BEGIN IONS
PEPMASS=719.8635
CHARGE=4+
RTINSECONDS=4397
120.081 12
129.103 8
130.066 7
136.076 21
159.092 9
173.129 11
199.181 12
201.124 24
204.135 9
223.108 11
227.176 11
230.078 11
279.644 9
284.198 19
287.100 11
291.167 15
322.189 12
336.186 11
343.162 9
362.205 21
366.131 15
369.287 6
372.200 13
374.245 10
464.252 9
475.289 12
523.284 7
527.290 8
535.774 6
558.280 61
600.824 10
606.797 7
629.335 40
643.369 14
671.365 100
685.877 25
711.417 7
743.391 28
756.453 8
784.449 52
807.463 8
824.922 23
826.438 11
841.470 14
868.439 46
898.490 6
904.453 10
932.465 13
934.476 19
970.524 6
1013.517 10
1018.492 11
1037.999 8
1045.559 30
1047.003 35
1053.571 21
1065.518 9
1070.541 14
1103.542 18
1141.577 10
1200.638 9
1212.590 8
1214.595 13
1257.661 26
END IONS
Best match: RSQWIIGGDGASYDIGFGGLDHVIASGK (99%)
Mods: none
Calculated mass: 2875.4253 Da
Mass error: -0.1 ppm
Matched intensity: 81%
Backbone bonds with an ion: 21 of 27
Peak annotations: 120.081 = immonium F | 129.103 = y1-H2O | 136.076 = immonium Y | 159.092 = immonium W | 199.181 = internal II-CO | 204.135 = y2 | 227.176 = internal II | 230.078 = internal GGD | 279.644 = b4++ | 284.198 = internal IIG | 287.100 = internal GGDG | 291.167 = y3 | 336.186 = b5++ | 343.162 = internal IGGD | 362.205 = y4 | 366.131 = internal SYD | 372.200 = b3 | 475.289 = y5 | 527.290 = y11++ | 535.774 = b10++ | 558.280 = b4 | 600.824 = y12++ | 629.335 = y13++ | 643.369 = a5 | 671.365 = b5 | 685.877 = y14++ | 711.417 = y7 | 743.391 = y15++ | 756.453 = a6 | 784.449 = b6 | 824.922 = y16++ | 826.438 = y8 | 841.470 = b7 | 868.439 = y17++ | 898.490 = b8 | 932.465 = y19++ | 1013.517 = b9 | 1018.492 = y21++ | 1037.999 = y22-H2O++ | 1047.003 = y22++ | 1053.571 = y11 | 1070.541 = b10 | 1103.542 = y23++ | 1141.577 = b11 | 1200.638 = y12 | 1257.661 = y13

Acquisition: Conditions of this sample: organism: mouse cecal microbiota; treatment: 100% U-13C glucose labelling; medium: deoxygenated M9 medium with 0.3 g/L sodium thioglycolate; setting: anaerobic incubation. The peptides come from proteins digested with trypsin. Note that the data were acquired on Orbitrap Fusion Lumos with HCD fragmentation.